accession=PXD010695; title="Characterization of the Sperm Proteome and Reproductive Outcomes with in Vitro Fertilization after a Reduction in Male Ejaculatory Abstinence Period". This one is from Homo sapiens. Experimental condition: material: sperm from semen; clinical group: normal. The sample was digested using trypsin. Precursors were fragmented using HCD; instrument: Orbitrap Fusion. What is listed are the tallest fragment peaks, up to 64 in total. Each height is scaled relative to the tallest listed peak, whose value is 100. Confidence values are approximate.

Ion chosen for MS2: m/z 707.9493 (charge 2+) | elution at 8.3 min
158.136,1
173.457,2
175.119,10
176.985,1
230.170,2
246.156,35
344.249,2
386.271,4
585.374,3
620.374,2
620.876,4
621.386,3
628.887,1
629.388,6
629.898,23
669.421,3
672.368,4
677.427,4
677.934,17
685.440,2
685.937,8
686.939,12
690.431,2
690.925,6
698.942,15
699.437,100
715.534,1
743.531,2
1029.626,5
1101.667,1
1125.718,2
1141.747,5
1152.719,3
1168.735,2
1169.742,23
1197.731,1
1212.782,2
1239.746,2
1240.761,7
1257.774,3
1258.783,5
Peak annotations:
| m/z | ion |
|---|---|
| 175.119 | y1 +R |
| 246.156 | y2 +A |
| 672.368 | y6 |
| 1029.626 | y7 +K(tmt) |
| 386.271 | b1 +(tmt)-R |
| 743.531 | b2 +K(tmt) |
| 1169.742 | b6 |
| 585.374 | b6++ |
| 1152.719 | b6-NH3 |
| 715.534 | a2 |
| 1141.747 | a6 |
| 698.942 | prec-H2O++ |
| 699.437 | prec-NH3++ |
| 230.170 | tag ion |
ID: (tmt)-RK(tmt)PVTEAR
Match probability: 95%
Mods: a TMT 6/10/11-plex tag on the N-terminus and a TMT 6/10/11-plex tag on K2
Error: +1.3 ppm
Matched intensity: 63%
Cleavages seen: 4 of 7
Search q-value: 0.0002
Protein match: Lactotransferrin (LTF, P02788)
Location: 599-606
Measured neutral mass: 1413.884 Da